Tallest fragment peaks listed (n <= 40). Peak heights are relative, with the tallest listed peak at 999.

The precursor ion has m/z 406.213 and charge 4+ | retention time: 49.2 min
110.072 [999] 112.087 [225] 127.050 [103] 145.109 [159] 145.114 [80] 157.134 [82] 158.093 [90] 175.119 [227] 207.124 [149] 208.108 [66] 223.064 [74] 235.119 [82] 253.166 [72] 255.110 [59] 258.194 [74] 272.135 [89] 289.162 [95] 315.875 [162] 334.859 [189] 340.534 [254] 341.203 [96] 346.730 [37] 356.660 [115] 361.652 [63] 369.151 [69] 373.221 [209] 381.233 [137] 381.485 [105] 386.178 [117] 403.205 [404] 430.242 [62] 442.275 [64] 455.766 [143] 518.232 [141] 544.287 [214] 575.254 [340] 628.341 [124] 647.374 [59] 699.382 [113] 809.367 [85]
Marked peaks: imm(H) at 110.07 | y3 at 403.21 | y5 at 575.25 | y1 at 175.12 | imm(R-NH3) at 112.09 | b4 at 544.29 | b2 at 373.22 | intact tag at 145.11 | int. PH-CO at 207.12 | b7^2 at 455.77 | y4 at 518.23 | y3-NH3 at 386.18 | y6^2 at 356.66 | y2 at 289.16 | y1-NH3 at 158.09 | y2-NH3 at 272.14 | y7 at 809.37 | int. PH at 235.12 | b1 at 258.19 | b3 at 430.24
Top hit: [+144.1021]-LN[+0.9840]GNLRPHGDNNR
Assignment confidence: 99%
Modified residues: an iTRAQ 4-plex tag on the N-terminus and deamidation on N2 | Molecular formula: C63[13C]3H108N25[15N]O22 | Calculated monoisotopic mass: 1620.8202 Da | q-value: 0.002 | Protein: Transcriptional repressor p66-beta (Gatad2b, Q8VHR5) | Species: Mus musculus | Order not shown by the fragments: L5-R6

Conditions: This sample is of Mus musculus origin. Conditions of this sample: material: primary astrocytes; extract: singly phosphorylated peptides; fraction: 2. Peptides were generated by digestion with trypsin. Instrument used: Q Exactive.